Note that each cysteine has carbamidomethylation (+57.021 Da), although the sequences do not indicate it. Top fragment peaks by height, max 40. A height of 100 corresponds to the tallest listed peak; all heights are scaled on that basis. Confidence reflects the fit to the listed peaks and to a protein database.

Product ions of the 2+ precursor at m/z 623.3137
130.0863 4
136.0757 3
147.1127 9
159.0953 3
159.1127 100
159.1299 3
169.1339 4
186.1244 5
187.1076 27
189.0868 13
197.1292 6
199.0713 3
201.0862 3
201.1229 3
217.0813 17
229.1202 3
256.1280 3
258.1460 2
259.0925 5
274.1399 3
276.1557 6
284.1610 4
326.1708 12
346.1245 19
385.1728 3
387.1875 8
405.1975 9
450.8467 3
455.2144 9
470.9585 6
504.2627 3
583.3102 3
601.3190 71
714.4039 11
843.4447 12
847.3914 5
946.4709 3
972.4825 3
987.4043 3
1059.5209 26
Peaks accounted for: y1-NH3 at 130.0863 | y1 at 147.1127 | a2 at 159.1127 | int. PV-CO at 169.1339 | b2 at 187.1076 | int. SE-CO at 189.0868 | int. PV at 197.1292 | int. SE-H2O at 199.0713 | int. VE-CO at 201.1229 | int. SE at 217.0813 | int. VE at 229.1202 | b3-H2O at 256.1280 | y2-H2O at 258.1460 | int. EE at 259.0925 | b3 at 274.1399 | y2 at 276.1557 | int. PVE at 326.1708 | int. SEE at 346.1245 | b4-H2O at 385.1728 | y3-H2O at 387.1875 | y3 at 405.1975 | int. PVEE at 455.2144 | y4 at 504.2627 | y5-H2O at 583.3102 | y5 at 601.3190 | y6 at 714.4039 | y7 at 843.4447 | y8 at 972.4825 | y9 at 1059.5209
Rank 1: SVSEEIPVEEK
Assignment confidence: 99%
Competing matches: n/a
Calculated monoisotopic mass: 1244.6136 Da
Error: -0.6 ppm
Share of listed intensity explained: 91%
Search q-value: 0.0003
Stretches of unproven order: S1-V2

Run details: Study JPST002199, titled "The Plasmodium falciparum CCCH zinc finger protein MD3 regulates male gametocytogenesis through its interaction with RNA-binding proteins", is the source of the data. The sample: organism: Plasmodium falciparum. Proteolytic enzyme: trypsin. Spectra were acquired by HCD fragmentation.